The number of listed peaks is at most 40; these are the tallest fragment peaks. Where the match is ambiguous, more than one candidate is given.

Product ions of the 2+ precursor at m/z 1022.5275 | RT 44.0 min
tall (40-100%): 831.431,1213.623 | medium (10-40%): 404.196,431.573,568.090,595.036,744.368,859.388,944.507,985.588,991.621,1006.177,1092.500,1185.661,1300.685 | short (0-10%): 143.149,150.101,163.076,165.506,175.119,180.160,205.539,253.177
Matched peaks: 831.431 y8 | 1213.623 b11 | 1185.661 y11 | 859.388 b8 | 944.507 y9 | 1300.685 y12 | 744.368 b7 | 175.119 y1
Call: KGEGMQLDQLIPNASLSSR 90%
Calculated mass: 2043.0419 Da | Bond coverage: 5 of 18 | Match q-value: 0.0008 | Observed mass: 2043.040 Da | Stretches of unproven order: K1-L7, Q9-L10, P12-S18

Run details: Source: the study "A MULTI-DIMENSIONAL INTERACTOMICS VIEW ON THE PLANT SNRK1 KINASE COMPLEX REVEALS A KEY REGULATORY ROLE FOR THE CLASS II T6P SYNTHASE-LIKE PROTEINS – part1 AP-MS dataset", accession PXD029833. Species of origin: Arabidopsis thaliana. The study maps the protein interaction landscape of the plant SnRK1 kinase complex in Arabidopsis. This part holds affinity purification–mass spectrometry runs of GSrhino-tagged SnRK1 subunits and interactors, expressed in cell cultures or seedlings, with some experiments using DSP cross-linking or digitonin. Peptides were generated by digestion with trypsin.